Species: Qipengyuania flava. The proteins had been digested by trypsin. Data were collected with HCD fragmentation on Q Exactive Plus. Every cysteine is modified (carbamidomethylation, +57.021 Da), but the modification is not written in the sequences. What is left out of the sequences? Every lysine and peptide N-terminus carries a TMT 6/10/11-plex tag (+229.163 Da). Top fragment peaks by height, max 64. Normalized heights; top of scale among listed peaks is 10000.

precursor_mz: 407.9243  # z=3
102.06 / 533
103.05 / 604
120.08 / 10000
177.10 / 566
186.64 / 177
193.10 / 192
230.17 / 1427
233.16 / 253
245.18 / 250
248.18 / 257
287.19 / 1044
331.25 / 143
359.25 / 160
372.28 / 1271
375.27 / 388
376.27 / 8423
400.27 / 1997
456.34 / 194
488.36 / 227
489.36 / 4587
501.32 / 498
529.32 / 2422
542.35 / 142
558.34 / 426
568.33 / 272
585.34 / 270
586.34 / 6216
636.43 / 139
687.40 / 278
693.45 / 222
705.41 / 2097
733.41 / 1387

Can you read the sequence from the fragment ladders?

Precursor neutral mass is 1220.751 Da (m/z 407.9243, charge state 3+).

Beginning at water plus a proton (19.018), read the y ions from the C-terminus:
y1 376.27: +357.25 = K(+229.16)
y2 489.36: +113.09 = L/I
y3 636.43: +147.07 = F
y4 693.45: +57.02 = G
Spacing between the final y ion and MH+: 528.31 = maybe L/I + W, after taking off the terminal +229.16; order not shown

b series read N-terminus first; origin at a proton (1.007):
b1 287.19: +286.18 = G with the terminal +229.16
b2 400.27: +113.08 = L/I
b3 529.32: +129.05 = E
b4 586.34: +57.02 = G
b5 733.41: +147.07 = F
What remains between the final b ion and the whole peptide (MH+, less water)? 470.34 = maybe K(+229.16) + L/I; order not shown

Match: GIEGFLK, calculated mass 1220.753 Da. Note that the steps do not separate L from I.

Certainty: 99%
Explained peaks: 102.06 (Imm-E); 120.08 (Imm-F); 230.17 (whole tag); 245.18 (y2++); 287.19 (b1); 359.25 (y1-NH3); 372.28 (a2); 376.27 (y1); 400.27 (b2); 489.36 (y2); 501.32 (a3); 529.32 (b3); 558.34 (a4); 568.33 (b4-H2O); 586.34 (b4); 636.43 (y3); 693.45 (y4); 705.41 (a5); 733.41 (b5)